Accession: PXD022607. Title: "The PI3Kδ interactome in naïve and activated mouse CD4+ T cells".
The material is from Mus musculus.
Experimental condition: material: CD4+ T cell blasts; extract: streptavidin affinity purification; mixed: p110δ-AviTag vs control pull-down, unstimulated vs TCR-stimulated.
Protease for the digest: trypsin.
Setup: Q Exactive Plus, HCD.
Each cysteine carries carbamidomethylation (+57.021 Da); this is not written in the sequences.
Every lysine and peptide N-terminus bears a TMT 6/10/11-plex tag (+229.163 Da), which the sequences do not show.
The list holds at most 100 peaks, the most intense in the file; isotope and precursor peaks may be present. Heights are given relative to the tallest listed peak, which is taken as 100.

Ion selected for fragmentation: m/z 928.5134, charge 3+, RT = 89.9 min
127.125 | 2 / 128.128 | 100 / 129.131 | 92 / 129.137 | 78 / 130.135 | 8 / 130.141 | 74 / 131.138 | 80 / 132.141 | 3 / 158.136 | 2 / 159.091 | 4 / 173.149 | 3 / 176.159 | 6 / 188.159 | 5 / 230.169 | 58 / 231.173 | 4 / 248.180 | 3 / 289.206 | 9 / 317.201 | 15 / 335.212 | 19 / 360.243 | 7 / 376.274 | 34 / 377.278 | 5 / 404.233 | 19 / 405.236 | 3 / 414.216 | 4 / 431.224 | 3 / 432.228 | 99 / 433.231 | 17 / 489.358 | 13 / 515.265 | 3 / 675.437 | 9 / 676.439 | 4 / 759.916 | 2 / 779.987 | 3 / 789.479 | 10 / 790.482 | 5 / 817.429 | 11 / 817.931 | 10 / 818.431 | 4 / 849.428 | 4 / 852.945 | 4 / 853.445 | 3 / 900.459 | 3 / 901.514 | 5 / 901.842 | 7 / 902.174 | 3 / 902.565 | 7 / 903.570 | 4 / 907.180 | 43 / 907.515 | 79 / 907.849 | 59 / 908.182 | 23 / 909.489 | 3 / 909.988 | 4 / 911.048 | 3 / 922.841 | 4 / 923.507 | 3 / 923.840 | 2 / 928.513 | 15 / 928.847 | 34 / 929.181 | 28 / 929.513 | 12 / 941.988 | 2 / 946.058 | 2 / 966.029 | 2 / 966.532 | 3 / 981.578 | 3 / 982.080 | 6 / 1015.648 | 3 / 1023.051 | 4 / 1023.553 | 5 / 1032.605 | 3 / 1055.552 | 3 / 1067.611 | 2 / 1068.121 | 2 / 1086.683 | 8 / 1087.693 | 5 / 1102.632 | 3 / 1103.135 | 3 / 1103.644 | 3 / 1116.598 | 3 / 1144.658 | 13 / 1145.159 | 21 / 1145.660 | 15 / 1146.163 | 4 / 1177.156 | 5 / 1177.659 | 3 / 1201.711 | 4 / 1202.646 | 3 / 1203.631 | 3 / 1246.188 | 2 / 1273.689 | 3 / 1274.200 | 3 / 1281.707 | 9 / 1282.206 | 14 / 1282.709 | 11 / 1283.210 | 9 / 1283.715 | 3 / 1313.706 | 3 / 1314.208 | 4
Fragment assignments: 376.274 y(1) +K, 489.358 y(2) +L, 675.437 y(3) +W, 789.479 y(4) +N, 902.565 y(5) +L, 1015.648 y(6) +L, 1086.683 y(7) +A, 1201.711 y(8) +D, 779.987 y(9)++ +K, 946.058 y(12)++ +AFN, 981.578 y(13)++ +A, 1067.611 y(15)++ +AT, 317.201 b(1) +S, 432.228 b(2) +N(deam), 849.428 b(12)++, 414.216 b(2)-H2O, 515.265 b(3)-CH4SO, 900.459 b(8)-CH4SO, 289.206 a(1), 404.233 a(2), 907.180 precursor-CH4SO+++, 922.841 precursor-NH3+++, 928.513 precursor+++, 159.091 Imm-W, 230.169 tag ion, 127.125 tag reporter, 128.128 tag reporter, 129.131 tag reporter, 129.137 tag reporter, 130.135 tag reporter, 130.141 tag reporter, 131.138 tag reporter, 132.141 tag reporter 13C, 231.173 tag ion 13C, 377.278 y(1) 13C, 405.236 a(2) 13C, 433.231 b(2) 13C, 676.439 y(3) 13C, 790.482 y(4) 13C, 903.570 y(5) 13C, 907.515 precursor-CH4SO+++ 13C, 907.849 precursor-CH4SO+++ 13C2, 908.182 precursor-CH4SO+++ 13C3, 928.847 precursor+++ 13C, 929.181 precursor+++ 13C2, 929.513 precursor+++ 13C3, 982.080 y(13)++ 13C, 1068.121 y(15)++ 13C, 1087.693 y(7) 13C
ID: SN(deam)M(ox)AATAAFNKDALLNWLK, 99%
PTMs: deamidation on N2 and oxidation on M3 | Molecular formula: C117[13C]12H206N27[15N]3O35S | Mass error: -4.0 ppm | Intensity explained: 80% | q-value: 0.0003